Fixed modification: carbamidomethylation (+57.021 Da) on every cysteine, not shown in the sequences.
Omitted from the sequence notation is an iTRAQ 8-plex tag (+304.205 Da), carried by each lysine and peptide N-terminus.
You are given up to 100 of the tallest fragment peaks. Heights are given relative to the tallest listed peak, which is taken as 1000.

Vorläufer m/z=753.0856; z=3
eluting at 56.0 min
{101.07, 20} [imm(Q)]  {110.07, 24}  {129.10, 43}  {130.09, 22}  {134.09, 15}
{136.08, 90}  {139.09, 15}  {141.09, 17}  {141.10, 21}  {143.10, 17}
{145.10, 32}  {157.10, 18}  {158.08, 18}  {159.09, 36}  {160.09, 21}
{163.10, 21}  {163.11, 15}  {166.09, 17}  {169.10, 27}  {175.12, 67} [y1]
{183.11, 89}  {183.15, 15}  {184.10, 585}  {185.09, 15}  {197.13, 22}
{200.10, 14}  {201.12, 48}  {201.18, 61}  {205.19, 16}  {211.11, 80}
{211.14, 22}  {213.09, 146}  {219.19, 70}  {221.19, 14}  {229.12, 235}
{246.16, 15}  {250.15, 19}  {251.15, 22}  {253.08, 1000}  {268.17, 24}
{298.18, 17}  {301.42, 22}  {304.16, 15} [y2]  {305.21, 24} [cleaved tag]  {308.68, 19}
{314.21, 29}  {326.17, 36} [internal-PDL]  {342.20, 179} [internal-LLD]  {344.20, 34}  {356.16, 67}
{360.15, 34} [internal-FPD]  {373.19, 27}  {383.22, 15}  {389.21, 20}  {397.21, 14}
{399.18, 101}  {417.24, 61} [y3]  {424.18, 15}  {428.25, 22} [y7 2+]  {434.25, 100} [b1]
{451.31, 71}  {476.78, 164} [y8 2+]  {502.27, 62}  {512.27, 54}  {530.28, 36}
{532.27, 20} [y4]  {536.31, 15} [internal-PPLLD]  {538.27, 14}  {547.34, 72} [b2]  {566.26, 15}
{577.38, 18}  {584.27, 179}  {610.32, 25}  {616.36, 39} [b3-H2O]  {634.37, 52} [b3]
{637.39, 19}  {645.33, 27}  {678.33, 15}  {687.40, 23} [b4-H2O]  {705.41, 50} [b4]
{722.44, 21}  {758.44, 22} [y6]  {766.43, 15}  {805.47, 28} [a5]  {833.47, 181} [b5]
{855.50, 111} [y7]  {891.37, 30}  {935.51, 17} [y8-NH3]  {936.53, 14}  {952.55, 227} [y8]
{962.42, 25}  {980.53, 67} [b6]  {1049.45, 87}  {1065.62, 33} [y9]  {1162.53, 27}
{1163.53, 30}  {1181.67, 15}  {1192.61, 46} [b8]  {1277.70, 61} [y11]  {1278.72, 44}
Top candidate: EISAQFPDLPPLLDIER, 0.99
Modified residues: only the fixed ones
Chemical formula: C96[13C]7H165N24[15N]O31
Mass error: +1.8 ppm
Measured neutral mass: 2256.235 Da

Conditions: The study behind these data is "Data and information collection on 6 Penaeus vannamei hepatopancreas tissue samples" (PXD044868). The sample was sourced from Penaeus vannamei. Recorded for this sample: material: hepatopancreas; treatment: white spot syndrome virus infection; time: 12 h post infection. The digest was prepared with trypsin. Spectra were acquired on Q Exactive HF.